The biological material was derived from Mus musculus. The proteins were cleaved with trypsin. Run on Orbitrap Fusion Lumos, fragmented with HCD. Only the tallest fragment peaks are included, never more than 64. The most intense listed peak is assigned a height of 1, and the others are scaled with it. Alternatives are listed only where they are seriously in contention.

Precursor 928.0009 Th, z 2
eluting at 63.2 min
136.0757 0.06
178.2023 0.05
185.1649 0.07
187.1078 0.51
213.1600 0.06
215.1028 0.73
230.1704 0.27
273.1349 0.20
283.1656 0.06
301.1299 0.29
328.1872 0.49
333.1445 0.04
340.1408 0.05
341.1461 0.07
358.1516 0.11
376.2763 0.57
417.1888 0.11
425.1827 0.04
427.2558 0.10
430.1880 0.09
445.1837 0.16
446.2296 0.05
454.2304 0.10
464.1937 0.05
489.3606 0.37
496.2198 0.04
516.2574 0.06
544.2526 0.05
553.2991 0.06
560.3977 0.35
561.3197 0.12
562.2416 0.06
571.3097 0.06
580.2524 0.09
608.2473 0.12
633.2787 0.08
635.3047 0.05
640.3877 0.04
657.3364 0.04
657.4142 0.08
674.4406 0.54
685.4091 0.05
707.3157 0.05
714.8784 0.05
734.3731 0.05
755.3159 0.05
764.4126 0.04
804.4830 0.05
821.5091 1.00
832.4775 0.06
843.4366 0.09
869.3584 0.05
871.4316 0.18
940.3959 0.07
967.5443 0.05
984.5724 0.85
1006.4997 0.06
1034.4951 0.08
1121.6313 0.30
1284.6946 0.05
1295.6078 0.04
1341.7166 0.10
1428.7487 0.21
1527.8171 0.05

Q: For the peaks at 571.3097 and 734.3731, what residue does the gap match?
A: The observed gap, 163.0634, agrees with the residue mass of tyrosine (Y), 163.0633.

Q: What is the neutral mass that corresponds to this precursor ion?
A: The m/z less the proton mass (1.00728), all multiplied by 2, is 1853.987 Da.

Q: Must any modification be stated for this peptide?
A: Affirmative: a TMT 6/10/11-plex tag on K14.

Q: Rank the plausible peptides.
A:
* DVLVSGYHYFNALK(+229.16) [confident]

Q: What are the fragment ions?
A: y5 821.5091, y6 984.5724, b2 215.1028, y1 376.2763, y4 674.4406, a2 187.1078, b3 328.1872, y2 489.3606, y3 560.3977, y7 1121.6313, internal-YH 301.1299, whole tag 230.1704, y10 1428.7487, internal-YH-28 273.1349, b8 871.4316, internal-SGYH 445.1837, y7(2+) 561.3197, internal-GYH 358.1516, y9 1341.7166, b4 427.2558, a8 843.4366, y4-17 657.4142, b9 1034.4951, internal-VL-28 185.1649, internal-VL 213.1600, internal-HYFN 562.2416, a9 1006.4997, immonium Y 136.0757, b6 571.3097, b6-18 553.2991, y11 1527.8171, internal-YHY 464.1937, y10(2+) 714.8784, y8 1284.6946, y6-17 967.5443, b7 734.3731, y5-17 804.4830, internal-YFN 425.1827, y11(2+) 764.4126, internal-YFNA 496.2198, b11 1295.6078

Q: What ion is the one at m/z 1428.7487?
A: That's y10 at m/z 1428.7487, in other words the last 10 residues (SGYHYFNALK), charge 1+.

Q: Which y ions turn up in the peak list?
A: y1, y2, y3, y4, y5, y6, y7, y8, y9, y10 and y11.

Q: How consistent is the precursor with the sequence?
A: We calculate m/z 928.0012, so the error is -0.3 ppm.

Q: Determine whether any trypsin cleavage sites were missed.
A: No site was missed.